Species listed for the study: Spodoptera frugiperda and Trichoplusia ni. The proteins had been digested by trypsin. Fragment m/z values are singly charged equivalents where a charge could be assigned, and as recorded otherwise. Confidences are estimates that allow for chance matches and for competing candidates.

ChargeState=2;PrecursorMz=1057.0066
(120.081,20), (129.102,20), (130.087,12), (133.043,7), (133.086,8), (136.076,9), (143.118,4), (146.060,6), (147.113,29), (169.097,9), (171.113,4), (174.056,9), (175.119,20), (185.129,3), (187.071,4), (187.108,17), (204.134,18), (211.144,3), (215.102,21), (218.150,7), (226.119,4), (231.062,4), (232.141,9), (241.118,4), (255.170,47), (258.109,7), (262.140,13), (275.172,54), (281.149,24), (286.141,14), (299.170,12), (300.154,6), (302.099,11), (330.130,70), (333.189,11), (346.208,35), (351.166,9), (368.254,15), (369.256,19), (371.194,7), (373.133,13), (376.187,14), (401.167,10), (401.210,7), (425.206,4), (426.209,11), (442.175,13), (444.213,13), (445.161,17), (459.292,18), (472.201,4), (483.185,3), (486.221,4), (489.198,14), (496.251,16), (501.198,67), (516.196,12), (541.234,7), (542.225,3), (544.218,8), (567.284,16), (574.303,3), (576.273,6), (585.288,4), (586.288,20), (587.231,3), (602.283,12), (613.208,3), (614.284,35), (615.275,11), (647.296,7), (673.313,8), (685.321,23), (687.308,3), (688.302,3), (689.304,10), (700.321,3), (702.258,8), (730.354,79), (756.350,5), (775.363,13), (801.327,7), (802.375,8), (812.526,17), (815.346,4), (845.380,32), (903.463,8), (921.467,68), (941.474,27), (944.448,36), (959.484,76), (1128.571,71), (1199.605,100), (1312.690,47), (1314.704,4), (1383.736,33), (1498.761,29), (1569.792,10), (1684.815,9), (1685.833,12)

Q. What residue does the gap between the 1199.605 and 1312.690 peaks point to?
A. The residue mass of leucine or isoleucine (L/I) is 113.084, which matches the gap of 113.085.

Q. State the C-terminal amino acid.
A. R = arginine.

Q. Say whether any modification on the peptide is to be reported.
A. No, nothing to report.

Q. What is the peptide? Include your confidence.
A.
- VDDVDADALAALVDYAYTGR - 0.99

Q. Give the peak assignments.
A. immonium Y 136.076; y1 175.119; a2 187.108; b2 215.102; y2 232.141; internal ADA 258.109; internal VDA 286.141; internal DAL 300.154; internal DAD 302.099; b3 330.130; y3 333.189; internal LAAL 369.256; internal ADAL 371.194; internal DADA 373.133; internal DVDA 401.167; internal DDVD 445.161; y4 496.251; y5 567.284; y6 730.354; b8 801.327; y7 845.380; y8 944.448; y10 1128.571; y11 1199.605; y12 1312.690; y13 1383.736; y14 1498.761; y15 1569.792; y16 1684.815; y16 iso1 1685.833